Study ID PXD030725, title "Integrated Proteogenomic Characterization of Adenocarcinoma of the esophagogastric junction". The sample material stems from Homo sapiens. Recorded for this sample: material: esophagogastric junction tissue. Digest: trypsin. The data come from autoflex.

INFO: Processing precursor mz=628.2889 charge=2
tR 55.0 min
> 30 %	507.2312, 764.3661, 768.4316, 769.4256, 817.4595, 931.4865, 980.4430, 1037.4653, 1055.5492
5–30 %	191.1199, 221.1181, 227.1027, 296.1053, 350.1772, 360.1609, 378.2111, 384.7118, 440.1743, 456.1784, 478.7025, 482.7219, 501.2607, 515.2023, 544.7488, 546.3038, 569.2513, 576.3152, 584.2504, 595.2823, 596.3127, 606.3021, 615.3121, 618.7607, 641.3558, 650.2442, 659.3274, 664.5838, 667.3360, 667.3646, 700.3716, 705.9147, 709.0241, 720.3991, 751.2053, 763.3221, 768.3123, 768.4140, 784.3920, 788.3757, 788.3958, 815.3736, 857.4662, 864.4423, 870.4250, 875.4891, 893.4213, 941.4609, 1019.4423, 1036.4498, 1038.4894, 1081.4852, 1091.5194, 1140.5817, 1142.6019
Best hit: FAGSESAVFHGF 0.99
Molecular formula: C59H78N14O17
Cleavages seen: 7 of 11
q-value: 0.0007
Peptide ends: one end was not made by the enzyme
Labelled peaks: 360.1609 (y3+) | 507.2312 (y4+) | 606.3021 (y5+) | 764.3661 (y7+) | 893.4213 (y8+) | 980.4430 (y9+) | 1037.4653 (y10+) | 1019.4423 (y10-H2O+) | 191.1199 (a2+)